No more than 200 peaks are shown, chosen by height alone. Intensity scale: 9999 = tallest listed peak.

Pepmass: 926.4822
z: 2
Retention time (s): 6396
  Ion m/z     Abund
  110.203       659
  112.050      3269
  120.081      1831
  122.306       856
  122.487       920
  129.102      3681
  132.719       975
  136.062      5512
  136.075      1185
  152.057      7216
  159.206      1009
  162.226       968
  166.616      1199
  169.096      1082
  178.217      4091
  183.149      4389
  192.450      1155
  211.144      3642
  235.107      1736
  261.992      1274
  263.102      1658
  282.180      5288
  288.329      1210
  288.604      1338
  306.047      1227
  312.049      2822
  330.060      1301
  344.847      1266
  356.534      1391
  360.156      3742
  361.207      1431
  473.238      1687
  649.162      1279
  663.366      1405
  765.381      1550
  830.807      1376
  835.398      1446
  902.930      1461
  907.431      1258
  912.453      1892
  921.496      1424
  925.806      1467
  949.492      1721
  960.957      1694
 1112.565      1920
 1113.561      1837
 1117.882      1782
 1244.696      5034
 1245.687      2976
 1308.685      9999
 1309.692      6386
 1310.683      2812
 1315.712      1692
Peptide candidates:
  DFPIAPVYAASM[+15.9949]VLKDV, very likely, 90%
Modifications: oxidation on M12 | Chemical formula: C86H134N18O25S | Share of listed intensity explained: 33% | Stretches of unproven order: D1-F2, P6-V7, A9-L14, K15-V17
Assigned peaks: 120.081 immonium F, 136.075 immonium Y, 235.107 a2+, 263.102 b2+, 282.180 internal-PIA, 360.156 b3+, 361.207 y3+, 473.238 b4+, 949.492 y9+, 1112.565 y10+, 1113.561 y10+ isotope, 1308.685 y12+, 1309.692 y12+ isotope

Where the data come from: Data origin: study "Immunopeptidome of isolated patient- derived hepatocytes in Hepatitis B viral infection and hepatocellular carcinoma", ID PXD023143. organism=Homo sapiens. Sample conditions: extract: HLA-I bound peptides (immunoprecipitation). Note that the peptides were measured with no protease digestion. The mass spectrometer used was Orbitrap Fusion Lumos, with HCD as the fragmentation method.